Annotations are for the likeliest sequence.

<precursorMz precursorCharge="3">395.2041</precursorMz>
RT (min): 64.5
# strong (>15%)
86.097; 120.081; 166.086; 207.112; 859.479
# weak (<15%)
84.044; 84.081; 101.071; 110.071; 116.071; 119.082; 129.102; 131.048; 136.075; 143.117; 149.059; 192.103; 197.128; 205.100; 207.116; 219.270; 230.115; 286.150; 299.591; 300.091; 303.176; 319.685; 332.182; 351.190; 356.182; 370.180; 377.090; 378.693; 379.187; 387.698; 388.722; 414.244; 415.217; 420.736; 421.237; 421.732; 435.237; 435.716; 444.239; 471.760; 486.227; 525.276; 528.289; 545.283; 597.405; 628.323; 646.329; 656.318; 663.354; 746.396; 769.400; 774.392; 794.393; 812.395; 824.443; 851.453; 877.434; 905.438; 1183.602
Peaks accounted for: 166.086 is y1 +F | 286.150 is b2 +RE | 414.244 is b3 +K | 545.283 is b4 +M | 646.329 is b5 +T | 774.392 is b6 +Q | 387.698 is b6++ | 444.239 is b7++ +I | 628.323 is b5-H2O | 378.693 is b6-H2O++ | 379.187 is b6-NH3++ | 435.237 is b7-H2O++ | 746.396 is a6 | 84.044 is Imm-E-H2O | 84.081 is Imm-K-NH3 | 86.097 is Imm-L/I | 101.071 is Imm-Q | 120.081 is Imm-F
Putative peptide: REKMTQIMF (99%)
Formula: C51H86N14O14S2
Precursor mass error: +1.3 ppm
Matched intensity: 51%
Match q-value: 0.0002
Residues whose order the peaks leave open: R1-E2

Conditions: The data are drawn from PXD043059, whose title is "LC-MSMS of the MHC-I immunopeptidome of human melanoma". The origin of the sample is Homo sapiens. Sample conditions: extract: MHC class I immunoprecipitated peptides. Peptides analyzed as is, no protease digest. The instrument used was orbitrap.